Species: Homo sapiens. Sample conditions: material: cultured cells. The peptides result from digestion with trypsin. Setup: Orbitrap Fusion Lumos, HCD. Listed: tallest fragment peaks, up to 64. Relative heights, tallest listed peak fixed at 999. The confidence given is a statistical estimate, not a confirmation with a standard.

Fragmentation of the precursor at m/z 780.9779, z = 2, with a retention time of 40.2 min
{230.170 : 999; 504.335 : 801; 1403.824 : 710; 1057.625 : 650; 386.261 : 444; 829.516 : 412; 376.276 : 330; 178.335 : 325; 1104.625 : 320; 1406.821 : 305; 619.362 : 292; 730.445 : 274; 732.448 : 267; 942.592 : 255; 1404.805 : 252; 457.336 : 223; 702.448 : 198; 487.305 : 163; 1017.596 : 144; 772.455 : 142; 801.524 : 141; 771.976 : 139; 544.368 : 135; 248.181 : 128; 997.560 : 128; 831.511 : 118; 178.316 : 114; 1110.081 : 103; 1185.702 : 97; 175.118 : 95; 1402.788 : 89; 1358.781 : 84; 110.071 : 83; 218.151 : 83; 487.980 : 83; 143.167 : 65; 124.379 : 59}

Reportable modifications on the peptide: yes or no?
Yes, the following: a TMT 6/10/11-plex tag on K2 and a TMT 6/10/11-plex tag on K9.

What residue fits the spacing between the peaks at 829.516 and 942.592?
The interval measures 113.076 and matches leucine or isoleucine (L/I), residue mass 113.084.

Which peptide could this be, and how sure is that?
VK(+229.16)SWVIDQK(+229.16)
Certainty: very high
Other candidates: none found

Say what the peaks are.
tag ion 230.170, y2 504.335, b7 1057.625, b5 829.516, y1 376.276, y7 1104.625, y3 619.362, b4 730.445, y4 732.448, b6 942.592, b2 457.336, a4 702.448, y2-NH3 487.305, y6 1017.596, a5 801.524, parent-H2O++ 771.976, b3 544.368, y5 831.511

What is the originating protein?
Obg-like ATPase 1 (OLA1, Q9NTK5), residues 189 to 197.

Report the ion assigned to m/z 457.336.
m/z 457.336 corresponds to b2, i.e. the first 2 residues (VK), charge 1+.

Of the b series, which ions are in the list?
b2, b3, b4, b5, b6 and b7.

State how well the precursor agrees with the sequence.
Theoretical m/z = 780.9793, thus error = -1.8 ppm.